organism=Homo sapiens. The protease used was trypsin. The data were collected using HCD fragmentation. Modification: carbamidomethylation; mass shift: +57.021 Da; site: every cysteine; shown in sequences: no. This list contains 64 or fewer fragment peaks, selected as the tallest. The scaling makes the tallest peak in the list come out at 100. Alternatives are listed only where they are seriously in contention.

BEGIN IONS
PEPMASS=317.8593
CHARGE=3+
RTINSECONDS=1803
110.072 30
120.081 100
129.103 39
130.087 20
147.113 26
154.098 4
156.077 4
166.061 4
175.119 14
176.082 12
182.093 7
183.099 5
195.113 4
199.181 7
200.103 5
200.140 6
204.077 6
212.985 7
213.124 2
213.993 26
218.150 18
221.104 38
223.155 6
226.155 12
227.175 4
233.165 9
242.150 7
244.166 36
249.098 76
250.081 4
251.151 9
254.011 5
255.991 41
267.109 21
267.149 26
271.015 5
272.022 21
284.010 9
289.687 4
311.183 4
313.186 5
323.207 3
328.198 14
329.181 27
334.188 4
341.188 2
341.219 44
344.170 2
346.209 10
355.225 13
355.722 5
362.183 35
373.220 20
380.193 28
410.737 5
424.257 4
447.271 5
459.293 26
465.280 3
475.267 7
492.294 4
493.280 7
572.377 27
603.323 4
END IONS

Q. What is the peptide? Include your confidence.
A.
1) LEHLLQAK | 99%

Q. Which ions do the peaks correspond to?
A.
y1-H2O: 129.103
b3-H2O: 362.183
Imm-H: 110.072
b3: 380.193
y3-NH3: 329.181
y5: 572.377
y1: 147.113
y4: 459.293
y1-NH3: 130.087
y2: 218.150
y3-H2O: 328.198
y6^2+: 355.225
y3: 346.209
b4-H2O: 475.267
b4: 493.280
y2-H2O: 200.140
internal LQA: 313.186
y7-H2O^2+: 410.737
internal HLLQ: 492.294
a4: 465.280

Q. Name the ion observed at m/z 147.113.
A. Peak m/z 147.113 -> y1: the last residue (K), charge 1+.